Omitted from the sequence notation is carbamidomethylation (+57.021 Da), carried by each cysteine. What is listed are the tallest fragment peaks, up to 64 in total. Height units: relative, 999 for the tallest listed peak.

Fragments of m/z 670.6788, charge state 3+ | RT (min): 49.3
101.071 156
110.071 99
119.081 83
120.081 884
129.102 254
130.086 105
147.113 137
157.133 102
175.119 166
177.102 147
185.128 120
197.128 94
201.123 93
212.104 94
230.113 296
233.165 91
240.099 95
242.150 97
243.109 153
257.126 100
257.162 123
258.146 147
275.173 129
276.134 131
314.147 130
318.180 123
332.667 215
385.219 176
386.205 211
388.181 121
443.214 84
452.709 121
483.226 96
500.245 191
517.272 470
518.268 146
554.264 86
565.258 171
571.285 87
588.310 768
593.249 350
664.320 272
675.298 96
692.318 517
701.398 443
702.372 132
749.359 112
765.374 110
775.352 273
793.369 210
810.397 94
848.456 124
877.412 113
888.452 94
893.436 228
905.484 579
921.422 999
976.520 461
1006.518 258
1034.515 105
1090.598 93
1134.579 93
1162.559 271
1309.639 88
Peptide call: ERCFVTQLAGFLANQQK
Est. probability: 0.99
Elemental formula: C88H140N26O26S
Calculated monoisotopic mass: 2009.0153 Da
Share of listed intensity explained: 85%
Observed mass: 2009.015 Da
Residues whose order the peaks leave open: E1-F4, N14-Q15
Labelled peaks:
y1 147.113
y2 275.173
y4 517.272
y5 588.310
y6 701.398
y7 848.456
y8 905.484
y9 976.520
b4 593.249
b5 692.318
b6 793.369
b7 921.422
b8 1034.515
b10 1162.559
b11 1309.639
y1-H2O 129.102
y1-NH3 130.086
y2-H2O 257.162
y2-NH3 258.146
y3-H2O 385.219
y3-NH3 386.205
y4-NH3 500.245
y5-NH3 571.285
y8-NH3 888.452
b5-NH3 675.298
b6-H2O 775.352
b6-H2O(2+) 388.181
b7-NH3(2+) 452.709
a4 565.258
a5 664.320
a6 765.374
a7 893.436
a8 1006.518
a10 1134.579
LA-CO internal 157.133
LA internal 185.128
VT internal 201.123
TQ-H2O internal 212.104
TQ internal 230.113
QL internal 242.150
NQ internal 243.109
QQ internal 257.126
AGF internal 276.134
ANQ internal 314.147
GFL internal 318.180
Q immonium 101.071
F immonium 120.081

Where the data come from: Conditions of this sample: run type: standard. Fragmentation method: HCD. Sample: chemically synthesised peptides.